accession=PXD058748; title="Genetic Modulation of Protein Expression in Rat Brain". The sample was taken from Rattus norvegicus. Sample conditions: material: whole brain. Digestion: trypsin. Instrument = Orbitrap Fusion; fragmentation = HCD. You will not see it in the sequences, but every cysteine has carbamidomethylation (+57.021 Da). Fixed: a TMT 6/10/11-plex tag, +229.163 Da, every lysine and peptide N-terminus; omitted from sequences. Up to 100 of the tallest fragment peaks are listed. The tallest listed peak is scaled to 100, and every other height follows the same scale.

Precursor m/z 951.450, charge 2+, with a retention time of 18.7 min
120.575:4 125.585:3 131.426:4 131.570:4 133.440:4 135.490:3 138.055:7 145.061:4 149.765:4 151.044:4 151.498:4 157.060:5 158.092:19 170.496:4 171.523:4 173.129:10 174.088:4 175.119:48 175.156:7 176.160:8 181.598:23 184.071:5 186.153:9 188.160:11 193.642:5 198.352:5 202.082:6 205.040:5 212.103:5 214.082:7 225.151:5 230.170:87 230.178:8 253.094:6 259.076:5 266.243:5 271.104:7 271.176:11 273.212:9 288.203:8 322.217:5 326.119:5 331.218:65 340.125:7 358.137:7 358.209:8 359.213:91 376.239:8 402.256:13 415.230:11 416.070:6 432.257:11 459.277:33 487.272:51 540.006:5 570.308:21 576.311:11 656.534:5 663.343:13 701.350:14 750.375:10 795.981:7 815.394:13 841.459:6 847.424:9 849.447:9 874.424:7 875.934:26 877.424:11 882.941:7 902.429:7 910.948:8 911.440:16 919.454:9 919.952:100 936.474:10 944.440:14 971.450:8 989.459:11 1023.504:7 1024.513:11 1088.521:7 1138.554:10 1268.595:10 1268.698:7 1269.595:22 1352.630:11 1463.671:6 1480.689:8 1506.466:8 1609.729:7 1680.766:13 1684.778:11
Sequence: EQM[+15.9949]MNSSVSSGSGSLR [80%]; alternatively EQMM[+15.9949]NSSVSSGSGSLR [20%]
The fragments leave the site open.
Precursor neutral mass: 1900.885 Da
Identified fragments, assuming the first: y1-NH3 (158.092) | y1 (175.119) | GSG-H2O internal (184.071) | GSG internal (202.082) | tag ion (230.170) | y2-NH3 (271.176) | y2 (288.203) | a1 (331.218) | y3-NH3 (358.209) | b1 (359.213) | y4-NH3 (415.230) | y4 (432.257) | a2 (459.277) | b2 (487.272) | b3-CH4SO (570.308) | y6 (576.311) | y7 (663.343) | b4-CH4SO (701.350) | y8 (750.375) | b5-CH4SO (815.394) | y9 (849.447) | b6-CH4SO (902.429) | y10-NH3 (919.454) | y10 (936.474) | b7-CH4SO (989.459) | y11 (1023.504) | b8-CH4SO (1088.521) | y13 (1268.595) | b13-CH4SO (1463.671)